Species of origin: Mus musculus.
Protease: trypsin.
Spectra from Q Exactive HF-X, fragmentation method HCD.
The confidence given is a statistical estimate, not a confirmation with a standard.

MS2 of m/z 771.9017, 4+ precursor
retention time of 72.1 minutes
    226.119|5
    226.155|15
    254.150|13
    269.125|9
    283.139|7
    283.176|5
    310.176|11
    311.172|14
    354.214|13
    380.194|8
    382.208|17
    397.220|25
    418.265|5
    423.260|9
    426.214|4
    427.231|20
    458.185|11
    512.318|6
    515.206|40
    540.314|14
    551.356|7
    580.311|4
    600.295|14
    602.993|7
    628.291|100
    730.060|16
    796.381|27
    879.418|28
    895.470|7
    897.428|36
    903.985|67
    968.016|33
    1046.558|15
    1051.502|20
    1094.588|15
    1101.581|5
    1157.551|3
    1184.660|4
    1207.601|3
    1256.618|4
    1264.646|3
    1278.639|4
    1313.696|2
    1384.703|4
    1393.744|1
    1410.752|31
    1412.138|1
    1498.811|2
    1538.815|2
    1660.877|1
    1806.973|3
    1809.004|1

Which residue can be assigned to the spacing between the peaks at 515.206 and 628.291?
They sit 113.085 apart, and that matches leucine or isoleucine (L/I) (residue mass 113.084).

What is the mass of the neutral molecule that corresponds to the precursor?
3083.578 Da, found by subtracting 1.00728 from the m/z and multiplying the difference by 4.

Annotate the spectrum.
310.176 is y2 +YK, 423.260 is y3 +L, 551.356 is y4 +K, 1184.660 is y9, 1313.696 is y10 +E, 1410.752 is y11 +P, 1806.973 is y15, 903.985 is y15(2+), 602.993 is y15(3+), 968.016 is y17(2+) +GA, 1094.588 is y20(2+) +PGV, 730.060 is y20(3+), 458.185 is b3 +(+42.01)-MFH, 515.206 is b4 +G, 628.291 is b5 +I, 796.381 is b7 +PA, 897.428 is b8 +T, 1051.502 is b10 +PG, 1207.601 is b12 +VG, 1278.639 is b13 +A, 895.470 is y15-NH3(2+), 879.418 is b8-H2O, 600.295 is a5, 226.119 is internal-GAP, 226.155 is internal-KP, 254.150 is internal-PGV, 269.125 is internal-PGN, 283.139 is internal-GAPG, 311.172 is internal-PGVG, 382.208 is internal-PGVGA, 397.220 is internal-PGNK

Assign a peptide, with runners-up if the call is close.
(+42.01)-MFHGIPATPGVGAPGNKPELYEEVKLYK
Certainty: near certain